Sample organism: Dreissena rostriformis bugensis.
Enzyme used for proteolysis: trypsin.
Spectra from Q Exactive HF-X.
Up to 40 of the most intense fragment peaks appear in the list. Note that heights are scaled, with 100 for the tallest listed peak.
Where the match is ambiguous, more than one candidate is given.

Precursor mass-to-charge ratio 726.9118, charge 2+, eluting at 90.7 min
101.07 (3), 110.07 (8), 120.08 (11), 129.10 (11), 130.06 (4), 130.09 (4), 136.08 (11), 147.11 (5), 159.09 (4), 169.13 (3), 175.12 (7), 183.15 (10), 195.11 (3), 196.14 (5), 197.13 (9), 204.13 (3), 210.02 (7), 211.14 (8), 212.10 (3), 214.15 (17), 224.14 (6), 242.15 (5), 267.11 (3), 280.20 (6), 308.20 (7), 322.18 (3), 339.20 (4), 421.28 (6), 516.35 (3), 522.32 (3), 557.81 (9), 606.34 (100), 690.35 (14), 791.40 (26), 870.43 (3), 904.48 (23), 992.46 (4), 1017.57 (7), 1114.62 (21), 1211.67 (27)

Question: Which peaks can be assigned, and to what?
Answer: y1 +R (175.12), y7 (690.35), y8 +T (791.40), y9 +I (904.48), y10 +I (1017.57), y11 +P (1114.62), y11++ (557.81), y12 +P (1211.67), y12++ (606.34), b2 +QL (242.15), b3 +P (339.20), b2-H2O (224.14), b3-NH3 (322.18), a1 (101.07), a2 (214.15), int. LP-CO (183.15), int. PP (195.11), int. LP (211.14), int. LPP (308.20), int. LPPI (421.28), int. PPIIT (522.32)

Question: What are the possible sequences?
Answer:
- QLPPIITGVQSGSR | 0.99

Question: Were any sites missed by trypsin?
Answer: No.

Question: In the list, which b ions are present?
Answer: b2 and b3.

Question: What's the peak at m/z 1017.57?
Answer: The signal at m/z 1017.57 is annotated y10: the last 10 residues (IITGVQSGSR), charge 1+.